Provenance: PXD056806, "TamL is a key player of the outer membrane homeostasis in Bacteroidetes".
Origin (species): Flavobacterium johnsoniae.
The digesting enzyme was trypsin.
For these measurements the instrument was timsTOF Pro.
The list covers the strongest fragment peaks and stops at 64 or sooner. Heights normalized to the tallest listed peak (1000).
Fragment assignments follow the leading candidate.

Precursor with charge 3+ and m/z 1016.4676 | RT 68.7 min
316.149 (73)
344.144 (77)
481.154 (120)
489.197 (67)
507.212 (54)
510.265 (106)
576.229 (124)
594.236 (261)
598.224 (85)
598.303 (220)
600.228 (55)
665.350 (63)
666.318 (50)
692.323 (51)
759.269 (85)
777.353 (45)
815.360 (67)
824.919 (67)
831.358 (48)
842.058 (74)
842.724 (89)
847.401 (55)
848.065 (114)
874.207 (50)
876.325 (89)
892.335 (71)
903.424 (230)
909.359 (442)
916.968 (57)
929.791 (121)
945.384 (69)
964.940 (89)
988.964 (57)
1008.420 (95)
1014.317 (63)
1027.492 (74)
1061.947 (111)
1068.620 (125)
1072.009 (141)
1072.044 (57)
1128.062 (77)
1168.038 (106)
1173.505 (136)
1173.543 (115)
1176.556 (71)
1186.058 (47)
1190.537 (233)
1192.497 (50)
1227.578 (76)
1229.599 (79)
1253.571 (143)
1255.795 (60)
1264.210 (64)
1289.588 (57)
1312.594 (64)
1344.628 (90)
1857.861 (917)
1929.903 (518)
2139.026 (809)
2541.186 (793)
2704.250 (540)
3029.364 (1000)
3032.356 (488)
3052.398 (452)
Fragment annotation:
mz,ion
665.350,y5
598.303,y10 2+
1857.861,y16
964.940,y17 2+ +A
2139.026,y19 +PL
1227.578,y22 2+ +SNN
2541.186,y23 +S
2704.250,y24 +Y
344.144,b3 +DDI
507.212,b4 +Y
594.236,b5 +S
909.359,b8 +SNN
1190.537,b11 +PLA
489.197,b4-H2O
576.229,b5-H2O
892.335,b8-NH3
1173.505,b11-NH3
316.149,a3
Putative peptide: DDIYSSNNPLAPDDFSTPAFSQHHLMK, 0.90
Formula: C134H195N35O45S; Theoretical neutral mass: 3046.3767 Da; Intensity explained: 46%; Cleavages seen: 8 of 26; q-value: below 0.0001; From protein: Carboxypeptidase-like regulatory domain-containing protein (Fjoh_0129, A5FNP6); Protein positions: 594-620; Measured neutral mass: 3046.381 Da; Residues whose order the peaks leave open: D1-I3, S6-N8, P9-L10, P12-T17, P18-Q22, H23-K27